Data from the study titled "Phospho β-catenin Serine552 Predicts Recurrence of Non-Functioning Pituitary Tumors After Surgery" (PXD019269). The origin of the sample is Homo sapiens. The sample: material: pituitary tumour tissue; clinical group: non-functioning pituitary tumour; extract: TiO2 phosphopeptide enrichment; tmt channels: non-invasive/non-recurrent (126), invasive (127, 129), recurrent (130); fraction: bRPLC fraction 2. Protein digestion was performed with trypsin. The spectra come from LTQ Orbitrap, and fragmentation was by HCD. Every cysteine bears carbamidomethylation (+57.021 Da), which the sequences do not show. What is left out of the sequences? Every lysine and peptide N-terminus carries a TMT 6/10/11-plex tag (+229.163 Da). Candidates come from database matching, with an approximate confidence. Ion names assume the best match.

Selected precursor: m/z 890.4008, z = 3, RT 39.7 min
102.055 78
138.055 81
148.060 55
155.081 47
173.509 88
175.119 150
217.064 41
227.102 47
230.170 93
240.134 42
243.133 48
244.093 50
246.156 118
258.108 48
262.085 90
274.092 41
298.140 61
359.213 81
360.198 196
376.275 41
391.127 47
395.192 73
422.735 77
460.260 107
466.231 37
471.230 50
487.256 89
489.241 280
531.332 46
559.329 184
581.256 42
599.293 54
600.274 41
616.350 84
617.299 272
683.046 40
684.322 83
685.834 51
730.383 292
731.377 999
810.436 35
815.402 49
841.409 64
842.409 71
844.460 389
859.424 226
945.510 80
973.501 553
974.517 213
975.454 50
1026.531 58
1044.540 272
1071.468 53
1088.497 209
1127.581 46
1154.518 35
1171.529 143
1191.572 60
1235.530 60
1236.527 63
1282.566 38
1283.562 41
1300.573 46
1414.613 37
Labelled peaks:
  175.119 y1 +R
  246.156 y2 +A
  360.198 y3 +N
  489.241 y4 +E
  617.299 y5 +Q
  730.383 y6 +L
  859.424 y7 +E
  1088.497 y9 +ND
  1235.530 y10 +M[+15.9949]
  359.213 b1 +E
  460.260 b2 +T
  559.329 b3 +V
  616.350 b4 +G
  731.377 b5 +D
  844.460 b6 +L
  973.501 b7 +E
  1044.540 b8 +A
  1191.572 b9 +M[+15.9949]
  471.230 y4-H2O
  599.293 y5-H2O
  600.274 y5-NH3
  841.409 y7-H2O
  1071.468 y9-NH3
  1171.529 y10-CH4SO
  1300.573 y11-CH4SO
  1414.613 y12-CH4SO
  1026.531 b8-H2O
  1127.581 b9-CH4SO
  531.332 a3
  945.510 a7
  243.133 LE internal
  244.093 NE internal
  258.108 QE internal
  262.085 M[+15.9949]N internal
  391.127 M[+15.9949]NE internal
  102.055 imm. E
  230.170 tag ion
  1236.527 y10 isotope
Sequence: ETVGDLEAM[+15.9949]NEM[+15.9949]NDELQENAR (99%)
Formula: C103[13C]4H174N29[15N]O45S2; Monoisotopic mass: 2668.1795 Da; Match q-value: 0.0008; Source protein: Dynactin subunit 1 (DCTN1, Q14203); Organism: Homo sapiens